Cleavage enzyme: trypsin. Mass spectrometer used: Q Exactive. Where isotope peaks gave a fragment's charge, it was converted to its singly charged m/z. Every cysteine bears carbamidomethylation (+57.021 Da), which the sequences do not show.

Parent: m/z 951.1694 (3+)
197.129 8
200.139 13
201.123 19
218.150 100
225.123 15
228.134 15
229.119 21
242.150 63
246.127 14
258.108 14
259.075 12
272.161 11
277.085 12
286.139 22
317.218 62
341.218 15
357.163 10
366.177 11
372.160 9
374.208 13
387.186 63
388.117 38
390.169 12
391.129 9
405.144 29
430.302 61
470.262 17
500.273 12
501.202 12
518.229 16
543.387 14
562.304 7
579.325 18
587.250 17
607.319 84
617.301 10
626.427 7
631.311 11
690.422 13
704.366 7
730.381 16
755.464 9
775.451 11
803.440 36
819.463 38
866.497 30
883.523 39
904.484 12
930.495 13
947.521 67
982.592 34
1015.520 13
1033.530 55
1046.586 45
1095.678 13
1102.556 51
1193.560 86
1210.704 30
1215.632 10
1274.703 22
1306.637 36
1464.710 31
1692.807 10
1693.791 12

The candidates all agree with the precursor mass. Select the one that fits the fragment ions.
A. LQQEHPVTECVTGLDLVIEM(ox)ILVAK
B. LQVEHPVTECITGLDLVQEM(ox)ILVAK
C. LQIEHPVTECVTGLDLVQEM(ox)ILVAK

B. Ion types: b and y; matched: 7 for A, 21 for B and 13 for C.

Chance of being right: 99%
Explained peaks: y2 218.150, y3 317.218, y4 430.302, y5 543.387, y6 690.422, y7 819.463, y8 947.521, y9 1046.586, y11 1274.703, b2 242.150, b3 341.218, b4 470.262, b5 607.319, b6 704.366, b7 803.440, b8 904.484, b9 1033.530, b10 1193.560, b11 1306.637, b13 1464.710, b15 1692.807, y2-H2O 200.139, y2-NH3 201.123, y6-CH4SO 626.427, y7-CH4SO 755.464, y8-CH4SO 883.523, y8-NH3 930.495, y9-CH4SO 982.592, y10-CH4SO 1095.678, y11-CH4SO 1210.704, b2-NH3 225.123, b9-H2O 1015.520, a5 579.325, int. PV 197.129, int. QV 228.134, int. VE 229.119, int. QE 258.108, int. EM(ox)-H2O 259.075, int. ITG 272.161, int. EM(ox) 277.085, int. GLD 286.139, int. VEH 366.177, int. EM(ox)I-H2O 372.160, int. M(ox)IL 374.208, int. TGLD 387.186, int. EM(ox)I 390.169, int. TEC 391.129, int. QEM(ox) 405.144, int. QEM(ox)I 518.229, int. PVTEC 587.250